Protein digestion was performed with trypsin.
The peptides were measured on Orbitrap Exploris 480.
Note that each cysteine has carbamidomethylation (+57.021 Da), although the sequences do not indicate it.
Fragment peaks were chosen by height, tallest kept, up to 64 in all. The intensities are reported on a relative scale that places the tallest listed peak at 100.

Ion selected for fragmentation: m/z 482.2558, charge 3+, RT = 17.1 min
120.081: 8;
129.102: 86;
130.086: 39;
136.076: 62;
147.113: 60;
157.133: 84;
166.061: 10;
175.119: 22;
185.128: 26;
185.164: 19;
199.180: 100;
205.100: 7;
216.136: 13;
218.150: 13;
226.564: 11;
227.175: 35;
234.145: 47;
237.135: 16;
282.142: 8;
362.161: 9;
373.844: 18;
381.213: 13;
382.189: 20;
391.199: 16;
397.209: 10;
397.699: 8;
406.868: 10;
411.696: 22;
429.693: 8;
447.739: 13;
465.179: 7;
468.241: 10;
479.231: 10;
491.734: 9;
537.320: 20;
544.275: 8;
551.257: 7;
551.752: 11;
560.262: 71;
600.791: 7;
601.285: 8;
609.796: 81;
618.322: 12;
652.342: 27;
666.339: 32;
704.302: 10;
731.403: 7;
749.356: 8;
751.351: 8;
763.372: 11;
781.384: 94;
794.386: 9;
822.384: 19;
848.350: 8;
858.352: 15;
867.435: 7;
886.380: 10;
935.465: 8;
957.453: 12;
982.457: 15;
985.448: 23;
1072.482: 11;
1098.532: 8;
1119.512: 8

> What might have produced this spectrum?
IIVHDRENAYSK
Estimated confidence: almost certain, 99%

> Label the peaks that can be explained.
147.113	y1
234.145	y2
397.209	y3
468.241	y4
867.435	y7
982.457	y8
491.734	y8^2
1119.512	y9
560.262	y9^2
373.844	y9^3
609.796	y10^2
406.868	y10^3
666.339	y11^2
227.175	b2
129.102	y1-H2O
130.086	y1-NH3
216.136	y2-H2O
551.257	y9-H2O^2
551.752	y9-NH3^2
600.791	y10-H2O^2
601.285	y10-NH3^2
199.180	a2
237.135	internal VH
136.076	imm(Y)